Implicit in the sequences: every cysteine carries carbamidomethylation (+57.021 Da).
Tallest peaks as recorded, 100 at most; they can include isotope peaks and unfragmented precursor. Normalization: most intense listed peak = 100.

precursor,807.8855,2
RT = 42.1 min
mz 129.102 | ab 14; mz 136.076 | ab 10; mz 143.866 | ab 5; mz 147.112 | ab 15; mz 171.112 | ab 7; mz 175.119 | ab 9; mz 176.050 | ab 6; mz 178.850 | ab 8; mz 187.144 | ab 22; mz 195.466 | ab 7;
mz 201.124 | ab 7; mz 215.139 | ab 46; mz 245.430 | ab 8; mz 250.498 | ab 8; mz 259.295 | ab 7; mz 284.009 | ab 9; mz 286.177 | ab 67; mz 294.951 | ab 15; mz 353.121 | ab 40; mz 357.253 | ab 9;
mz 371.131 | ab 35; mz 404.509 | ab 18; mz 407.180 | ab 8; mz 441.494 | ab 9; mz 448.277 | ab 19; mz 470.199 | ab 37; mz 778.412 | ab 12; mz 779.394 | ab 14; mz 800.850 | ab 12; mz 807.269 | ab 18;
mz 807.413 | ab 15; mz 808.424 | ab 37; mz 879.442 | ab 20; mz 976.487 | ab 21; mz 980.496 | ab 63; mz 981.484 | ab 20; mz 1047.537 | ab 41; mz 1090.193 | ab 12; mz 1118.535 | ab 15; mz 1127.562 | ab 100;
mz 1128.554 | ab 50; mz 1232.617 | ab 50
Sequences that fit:
1. [Carbamyl]-NGSSVFTTSQDSTLK: highly likely
PTMs: carbamylation on the N-terminus | Monoisotopic mass: 1613.7533 Da | Mass error: +2.0 ppm | Matched intensity: 32% | Source protein: Protein FAN (NSMAF, Q92636) | Protein positions: 641-655 | Organism: Homo sapiens | Order not fixed by the main ion series: N1-V5, T8-D11, S12-L14
Ions assigned:
| m/z | ion |
|---|---|
| 147.112 | y1 |
| 448.277 | y4 |
| 879.442 | y8 |
| 980.496 | y9 |
| 1127.562 | y10 |
| 129.102 | y1-H2O |
| 371.131 | b4-H2O |
| 470.199 | b5-H2O |

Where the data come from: The sample derives from Homo sapiens. Digestion protease: trypsin. The technique used to fragment the peptides was HCD.